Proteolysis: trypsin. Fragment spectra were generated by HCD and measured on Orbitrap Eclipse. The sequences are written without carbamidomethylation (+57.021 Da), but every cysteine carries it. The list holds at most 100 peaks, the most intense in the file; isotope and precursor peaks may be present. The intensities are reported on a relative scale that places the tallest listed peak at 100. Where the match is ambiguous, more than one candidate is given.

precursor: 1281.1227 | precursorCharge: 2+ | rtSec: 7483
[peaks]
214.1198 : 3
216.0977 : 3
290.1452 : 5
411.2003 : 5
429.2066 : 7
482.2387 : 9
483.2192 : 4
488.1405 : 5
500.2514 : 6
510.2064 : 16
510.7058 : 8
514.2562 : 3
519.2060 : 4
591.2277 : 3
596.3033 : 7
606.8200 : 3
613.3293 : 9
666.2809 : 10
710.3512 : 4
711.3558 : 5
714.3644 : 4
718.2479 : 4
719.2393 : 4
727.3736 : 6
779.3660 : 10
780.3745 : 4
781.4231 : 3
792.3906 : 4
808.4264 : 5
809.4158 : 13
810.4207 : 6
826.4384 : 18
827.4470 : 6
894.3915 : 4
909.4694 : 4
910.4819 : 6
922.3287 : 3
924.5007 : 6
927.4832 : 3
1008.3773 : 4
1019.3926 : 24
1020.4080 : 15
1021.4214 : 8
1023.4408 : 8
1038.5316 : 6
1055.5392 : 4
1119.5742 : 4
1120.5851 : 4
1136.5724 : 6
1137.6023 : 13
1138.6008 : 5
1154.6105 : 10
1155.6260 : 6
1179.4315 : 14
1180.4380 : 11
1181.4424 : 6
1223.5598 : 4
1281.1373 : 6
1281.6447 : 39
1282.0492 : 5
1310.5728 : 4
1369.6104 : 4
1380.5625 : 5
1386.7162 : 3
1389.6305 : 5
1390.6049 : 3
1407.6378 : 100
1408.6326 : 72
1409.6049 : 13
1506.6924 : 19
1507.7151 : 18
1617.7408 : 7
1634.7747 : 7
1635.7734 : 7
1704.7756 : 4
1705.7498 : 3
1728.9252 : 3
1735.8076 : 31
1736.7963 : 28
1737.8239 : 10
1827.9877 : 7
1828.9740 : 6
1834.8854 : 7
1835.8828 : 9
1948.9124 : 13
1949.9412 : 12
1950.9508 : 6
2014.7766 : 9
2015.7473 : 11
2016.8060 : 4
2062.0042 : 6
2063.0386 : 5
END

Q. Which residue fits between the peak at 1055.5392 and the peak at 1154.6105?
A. It works out to 99.0713, which fits valine (V) (residue mass 99.0684).

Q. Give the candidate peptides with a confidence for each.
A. NVNTALNVTQVPSSIEDIFNDDR
ID confidence: 99%
Runners-up: none in contention

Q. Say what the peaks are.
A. y12 1407.6378; y12 13C 1408.6326; y15 1735.8076; y15 13C 1736.7963; y13 1506.6924; b8 826.4384; b8-NH3 809.4158; b11-NH3 1137.6023; y17 1948.9124; b11 1154.6105; y5 666.2809; y6 779.3660; b6 613.3293; y16 13C 1835.8828; b5-H2O 482.2387; y8 1023.4408; b6-NH3 596.3033; b4 429.2066; y14-NH3 1617.7408; y16 1834.8854; y14 1634.7747; y14 13C 1635.7734; y18 2062.0042; b5 500.2514; b7 727.3736; b8 13C 827.4470; b10-NH3 1038.5316; b8-NH3 13C 810.4207; b11-NH3 13C 1138.6008; y12-H2O 1389.6305; b8-H2O 808.4264; y2 290.1452; b4-H2O 411.2003; b7-NH3 710.3512; y7 894.3915; y10 1223.5598; b10 1055.5392; y6 13C 780.3745; b9-H2O 909.4694; y11 1310.5728; y4 519.2060; b5-NH3 483.2192; y12-NH3 1390.6049; b2 214.1198; b9 927.4832; internal NT 216.0977

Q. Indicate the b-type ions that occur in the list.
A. b2, b4, b5, b6, b7, b8, b9, b10 and b11.

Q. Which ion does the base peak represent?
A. You are looking at y12 at m/z 1407.6378, which corresponds to the last 12 residues (PSSIEDIFNDDR), charge 1+.

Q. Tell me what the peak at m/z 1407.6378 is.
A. m/z 1407.6378, ion y12, the last 12 residues (PSSIEDIFNDDR), charge 1+.